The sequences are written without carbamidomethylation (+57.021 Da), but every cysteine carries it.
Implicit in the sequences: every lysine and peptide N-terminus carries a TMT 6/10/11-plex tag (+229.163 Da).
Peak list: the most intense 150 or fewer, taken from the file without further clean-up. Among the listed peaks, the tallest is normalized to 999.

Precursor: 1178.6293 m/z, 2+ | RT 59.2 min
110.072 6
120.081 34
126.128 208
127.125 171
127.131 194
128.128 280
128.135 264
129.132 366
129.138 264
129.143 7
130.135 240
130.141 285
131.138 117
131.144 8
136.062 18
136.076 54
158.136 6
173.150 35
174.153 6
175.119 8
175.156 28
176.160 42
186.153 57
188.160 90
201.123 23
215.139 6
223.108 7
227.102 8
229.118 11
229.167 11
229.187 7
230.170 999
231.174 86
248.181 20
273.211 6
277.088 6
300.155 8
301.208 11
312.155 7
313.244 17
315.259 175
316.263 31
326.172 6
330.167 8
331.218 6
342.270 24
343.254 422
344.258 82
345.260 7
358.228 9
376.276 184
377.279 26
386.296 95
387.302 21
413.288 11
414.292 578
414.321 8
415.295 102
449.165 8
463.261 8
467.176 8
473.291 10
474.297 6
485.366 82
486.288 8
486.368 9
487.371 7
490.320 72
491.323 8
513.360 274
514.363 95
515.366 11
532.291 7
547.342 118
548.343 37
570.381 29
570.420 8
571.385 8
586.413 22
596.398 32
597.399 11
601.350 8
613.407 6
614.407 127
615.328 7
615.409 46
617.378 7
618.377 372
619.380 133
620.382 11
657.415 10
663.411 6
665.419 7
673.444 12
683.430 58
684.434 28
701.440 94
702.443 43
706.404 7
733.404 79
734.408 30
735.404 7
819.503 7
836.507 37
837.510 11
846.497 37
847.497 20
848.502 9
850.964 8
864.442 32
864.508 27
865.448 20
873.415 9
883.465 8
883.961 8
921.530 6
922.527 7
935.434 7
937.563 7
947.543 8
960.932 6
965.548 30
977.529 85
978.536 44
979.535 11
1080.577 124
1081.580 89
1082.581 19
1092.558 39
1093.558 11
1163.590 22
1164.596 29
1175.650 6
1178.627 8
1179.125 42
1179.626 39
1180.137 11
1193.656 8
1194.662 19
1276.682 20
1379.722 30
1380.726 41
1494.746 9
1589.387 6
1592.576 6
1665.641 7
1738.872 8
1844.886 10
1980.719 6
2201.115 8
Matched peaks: 376.276 y1 +K, 490.320 y2 +N, 547.342 y3 +G, 618.377 y4 +A, 733.404 y5 +D, 864.442 y6 +M, 977.529 y7 +L, 1092.558 y8 +D, 1163.590 y9 +A, 1276.682 y10 +I, 343.254 b1 +L, 414.292 b2 +A, 513.360 b3 +V, 614.407 b4 +T, 701.440 b5 +S, 864.508 b6 +Y, 965.548 b7 +T, 1080.577 b8 +D, 1193.656 b9 +I, 1379.722 b11 +AD, 1738.872 b14 +LMD, 473.291 y2-NH3, 601.350 y4-NH3, 596.398 b4-H2O, 683.430 b5-H2O, 846.497 b6-H2O, 947.543 b7-H2O, 1175.650 b9-H2O, 315.259 a1, 386.296 a2, 485.366 a3, 586.413 a4, 673.444 a5, 836.507 a6, 1178.627 precursor²⁺, 201.123 VT internal, 229.118 DI internal, 300.155 DIA internal, 312.155 TDI-H2O internal, 330.167 TDI internal, 467.176 SYTD internal, 136.076 imm(Y), 230.170 cleaved tag, 126.128 reporter ion, 127.125 reporter ion, 127.131 reporter ion, 128.128 reporter ion, 128.135 reporter ion, 129.132 reporter ion, 129.138 reporter ion, 129.143 reporter ion, 130.135 reporter ion, 130.141 reporter ion, 131.138 reporter ion, 131.144 reporter ion, 231.174 cleaved tag iso1, 316.263 a1 iso1, 344.258 b1 iso1, 345.260 b1 iso2, 377.279 y1 iso1, 387.302 a2 iso1, 415.295 b2 iso1, 474.297 y2-NH3 iso1, 486.368 a3 iso1, 487.371 a3 iso2, 491.323 y2 iso1, 514.363 b3 iso1, 515.366 b3 iso2, 548.343 y3 iso1, 597.399 b4-H2O iso1, 615.409 b4 iso1, 619.380 y4 iso1, 620.382 y4 iso2, 684.434 b5-H2O iso1, 702.443 b5 iso1, 734.408 y5 iso1, 837.510 a6 iso1, 847.497 b6-H2O iso1, 848.502 b6-H2O iso2, 865.448 y6 iso1, 978.536 y7 iso1, 979.535 y7 iso2, 1081.580 b8 iso1, 1082.581 b8 iso2, 1093.558 y8 iso1, 1164.596 y9 iso1, 1380.726 b11 iso1
Candidates:
* LAVTSYTDIADLMDAGNK - secure
Modified residues: only the fixed ones
Calculated mass: 2355.2398 Da
Precursor mass error: +1.8 ppm
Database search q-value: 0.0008
Source protein: Kinesin-like protein KIF1B (Kif1b, Q60575)
Location: 184-201
Taxon: Mus musculus

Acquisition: Species: Mus musculus. Sample details: strain: C57BL/6 background; material: tibialis anterior muscle; health: mixed: healthy and Duchenne muscular dystrophy models; multiplexed genotypes: wild type, mdx, mdx52 (3 mice each); fraction: IEF fraction 13. Protease: trypsin. Spectra were acquired by HCD fragmentation; the instrument was Q Exactive.